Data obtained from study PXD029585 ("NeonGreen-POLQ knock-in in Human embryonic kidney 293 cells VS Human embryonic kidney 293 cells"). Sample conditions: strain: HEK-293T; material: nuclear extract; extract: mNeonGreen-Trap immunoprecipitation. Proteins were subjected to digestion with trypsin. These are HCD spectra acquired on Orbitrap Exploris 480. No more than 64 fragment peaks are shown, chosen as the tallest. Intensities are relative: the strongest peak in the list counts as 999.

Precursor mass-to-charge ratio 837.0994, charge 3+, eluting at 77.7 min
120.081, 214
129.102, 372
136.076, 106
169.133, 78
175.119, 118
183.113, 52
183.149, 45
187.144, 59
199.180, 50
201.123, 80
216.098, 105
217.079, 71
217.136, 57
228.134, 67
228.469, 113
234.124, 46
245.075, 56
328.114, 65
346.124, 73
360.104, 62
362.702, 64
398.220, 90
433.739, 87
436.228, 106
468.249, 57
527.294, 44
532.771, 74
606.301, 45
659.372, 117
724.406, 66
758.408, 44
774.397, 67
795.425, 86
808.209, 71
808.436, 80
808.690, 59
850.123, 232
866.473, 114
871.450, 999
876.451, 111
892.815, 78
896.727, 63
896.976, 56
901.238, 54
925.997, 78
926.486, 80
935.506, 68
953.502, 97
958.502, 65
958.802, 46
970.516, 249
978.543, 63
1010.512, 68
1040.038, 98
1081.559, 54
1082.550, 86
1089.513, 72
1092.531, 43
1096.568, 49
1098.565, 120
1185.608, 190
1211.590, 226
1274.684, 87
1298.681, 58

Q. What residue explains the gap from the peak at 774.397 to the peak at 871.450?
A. The spacing comes out at 97.053. That corresponds to proline (P), residue mass 97.053.

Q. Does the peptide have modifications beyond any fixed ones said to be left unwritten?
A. Yes, modified as follows: acetylation on the N-terminus.

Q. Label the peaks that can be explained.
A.
* 175.119 = y1 +R
* 659.372 = y5
* 774.397 = y6 +D
* 871.450 = y7 +P
* 436.228 = y7^2
* 970.516 = y8 +V
* 1098.565 = y9 +Q
* 1185.608 = y10 +S
* 1298.681 = y11 +L
* 724.406 = b8
* 362.702 = b8^2
* 795.425 = b9 +A
* 398.220 = b9^2
* 866.473 = b10 +A
* 433.739 = b10^2
* 953.502 = b11 +S
* 1082.550 = b12 +E
* 1211.590 = b13 +E
* 606.301 = b13^2
* 1081.559 = y9-17
* 468.249 = b11-18^2
* 532.771 = b12-18^2
* 183.113 = int LS-18
* 201.123 = int LS
* 216.098 = int SQ
* 217.079 = int SE
* 228.134 = int QV
* 245.075 = int DE
* 328.114 = int SEE-18
* 346.124 = int SEE

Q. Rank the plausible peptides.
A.
* (+42.01)-AKPAATAAAASEELSQVPDEELLR, probability 0.99

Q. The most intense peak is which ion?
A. The peak at m/z 871.450 belongs to y7, i.e. the last 7 residues (PDEELLR), charge 1+.

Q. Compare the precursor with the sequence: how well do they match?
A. With a calculated m/z of 837.0975, the error comes to +2.2 ppm.

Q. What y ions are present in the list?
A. y1, y5, y6, y7, y8, y9, y10 and y11.

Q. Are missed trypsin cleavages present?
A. It has none.